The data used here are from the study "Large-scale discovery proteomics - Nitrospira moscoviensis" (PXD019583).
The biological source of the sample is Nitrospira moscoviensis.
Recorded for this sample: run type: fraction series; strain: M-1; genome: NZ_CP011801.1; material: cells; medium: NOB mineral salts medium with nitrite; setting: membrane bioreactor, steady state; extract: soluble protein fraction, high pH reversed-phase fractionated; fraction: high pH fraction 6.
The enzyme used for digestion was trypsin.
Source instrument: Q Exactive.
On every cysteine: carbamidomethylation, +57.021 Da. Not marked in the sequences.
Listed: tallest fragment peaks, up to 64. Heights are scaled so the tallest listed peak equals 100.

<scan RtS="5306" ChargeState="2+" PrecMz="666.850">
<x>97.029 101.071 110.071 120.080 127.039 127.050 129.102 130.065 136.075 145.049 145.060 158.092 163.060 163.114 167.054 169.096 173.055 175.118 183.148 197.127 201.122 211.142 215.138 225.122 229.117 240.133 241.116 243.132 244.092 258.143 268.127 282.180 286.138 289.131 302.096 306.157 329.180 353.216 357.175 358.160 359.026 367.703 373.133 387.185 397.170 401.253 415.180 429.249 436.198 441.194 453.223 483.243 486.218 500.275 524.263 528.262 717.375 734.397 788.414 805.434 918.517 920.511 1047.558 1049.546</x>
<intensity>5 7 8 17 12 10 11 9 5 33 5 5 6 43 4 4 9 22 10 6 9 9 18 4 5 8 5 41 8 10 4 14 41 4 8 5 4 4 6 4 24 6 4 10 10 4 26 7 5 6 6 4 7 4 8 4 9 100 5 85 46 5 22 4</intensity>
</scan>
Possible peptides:
  GDIEIAPLAFMR [almost certain]
PTMs: none
Formula: C60H97N15O17S
Backbone bonds with an ion: 9 of 11
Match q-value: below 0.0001
Source protein: PhoH-like protein (ybeZ, A0A0K2GJL4)
Protein positions: 215-226
Taxon: Nitrospira moscoviensis
Annotated peaks: immonium F at 120.08, a(2) at 145.06, y(1)-NH3 at 158.09, int(AP) at 169.10, b(2) at 173.06, y(1) at 175.12, int(PL-CO) at 183.15, int(DI-CO) at 201.12, int(PL) at 211.14, int(IE-CO) at 215.14, int(IE-H2O) at 225.12, int(DI) at 229.12, int(IE) at 243.13, a(3) at 258.14, b(3)-H2O at 268.13, int(IAP) at 282.18, b(3) at 286.14, y(2)-NH3 at 289.13, y(2) at 306.16, int(APLA) at 353.22, int(DIE) at 358.16, y(6)^2+ at 367.70, a(4) at 387.19, b(4)-H2O at 397.17, b(4) at 415.18, int(PLAF) at 429.25, y(3)-NH3 at 436.20, y(3) at 453.22, y(4) at 524.26, b(5) at 528.26, y(6)-NH3 at 717.38, y(6) at 734.40, y(7)-NH3 at 788.41, y(7) at 805.43, y(8) at 918.52, y(9) at 1047.56